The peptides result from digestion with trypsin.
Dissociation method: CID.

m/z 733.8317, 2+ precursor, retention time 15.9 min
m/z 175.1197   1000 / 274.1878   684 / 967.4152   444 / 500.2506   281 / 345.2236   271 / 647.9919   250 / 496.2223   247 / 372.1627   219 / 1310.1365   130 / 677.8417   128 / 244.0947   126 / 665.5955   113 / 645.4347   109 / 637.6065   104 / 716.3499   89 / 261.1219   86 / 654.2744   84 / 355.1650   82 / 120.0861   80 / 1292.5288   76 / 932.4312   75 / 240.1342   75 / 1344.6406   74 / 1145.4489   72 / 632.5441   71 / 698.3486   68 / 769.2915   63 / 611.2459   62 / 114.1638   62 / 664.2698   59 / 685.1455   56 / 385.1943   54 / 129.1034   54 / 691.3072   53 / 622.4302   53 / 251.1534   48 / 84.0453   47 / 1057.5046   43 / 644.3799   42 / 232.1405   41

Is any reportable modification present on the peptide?
Yes, it has trioxidation on C11.

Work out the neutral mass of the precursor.
Result 1465.649 Da; calc: (m/z − 1.00728) × 2.

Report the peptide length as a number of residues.
A total of 14 residues.

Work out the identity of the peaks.
ion	m/z
y1 +R	175.1197
y2 +V	274.1878
y3 +A	345.2236
y4 +C(triox)	496.2223
y5 +D	611.2459
y9	967.4152
b3 +GAD	244.0947
b5 +QK	500.2506
b7 +PT	698.3486
b13	1292.5288
y6-H2O	664.2698
imm Q-NH3	84.0453

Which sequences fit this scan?
1. GADQKPTSADC(triox)AVR (90%)

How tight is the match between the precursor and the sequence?
Referenced to the computed m/z of 733.8306, the error is +1.4 ppm.

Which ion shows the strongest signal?
The m/z 175.1197 peak is y1, meaning the last residue (R), charge 1+.

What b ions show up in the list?
b3, b5, b7 and b13.